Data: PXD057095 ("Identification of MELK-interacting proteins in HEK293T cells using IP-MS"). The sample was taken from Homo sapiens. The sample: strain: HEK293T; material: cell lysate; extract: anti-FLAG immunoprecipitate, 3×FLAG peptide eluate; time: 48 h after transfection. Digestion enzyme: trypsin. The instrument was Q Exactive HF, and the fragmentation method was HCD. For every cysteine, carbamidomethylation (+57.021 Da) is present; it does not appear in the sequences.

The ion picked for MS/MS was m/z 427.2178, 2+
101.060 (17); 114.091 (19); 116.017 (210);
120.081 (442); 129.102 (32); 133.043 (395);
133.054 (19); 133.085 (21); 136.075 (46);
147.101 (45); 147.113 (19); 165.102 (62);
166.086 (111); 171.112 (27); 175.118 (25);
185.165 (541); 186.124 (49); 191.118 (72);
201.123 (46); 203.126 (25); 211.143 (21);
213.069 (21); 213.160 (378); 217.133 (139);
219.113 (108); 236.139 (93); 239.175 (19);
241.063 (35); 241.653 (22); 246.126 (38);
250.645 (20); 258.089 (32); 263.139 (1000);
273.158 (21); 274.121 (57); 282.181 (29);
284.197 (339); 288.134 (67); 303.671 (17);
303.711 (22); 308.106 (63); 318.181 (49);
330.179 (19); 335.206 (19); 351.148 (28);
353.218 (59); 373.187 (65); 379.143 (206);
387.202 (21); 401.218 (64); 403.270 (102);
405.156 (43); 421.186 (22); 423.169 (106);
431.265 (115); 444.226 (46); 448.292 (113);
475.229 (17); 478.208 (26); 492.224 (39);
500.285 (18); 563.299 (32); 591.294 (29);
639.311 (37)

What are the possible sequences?
LVAFCPF [90%]

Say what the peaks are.
imm F 120.08
imm C(cam) 133.04
y1+ 166.09
internal-VA 171.11
a2+ 185.17
internal-AF-CO 191.12
b2+ 213.16
internal-AF 219.11
internal-CP 258.09
y2+ 263.14
b3+ 284.20
internal-FC 308.11
internal-VAF 318.18
internal-AFC 379.14
a4+ 403.27
y3-H2O+ 405.16
y3+ 423.17
b4+ 431.27
internal-VAFC 478.21
a5+ 563.30
b5+ 591.29

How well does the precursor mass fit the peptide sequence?
With a calculated m/z of 427.2175, the error comes to +0.8 ppm.

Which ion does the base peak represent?
You are looking at y2+ at m/z 263.139, which corresponds to the last 2 residues (PF), charge 1+.

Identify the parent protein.
Nucleolar protein 56 (NOP56, O00567), residues 48 to 54.

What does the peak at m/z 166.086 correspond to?
At m/z 166.086: y1+, corresponding to the last residue (F), charge 1+.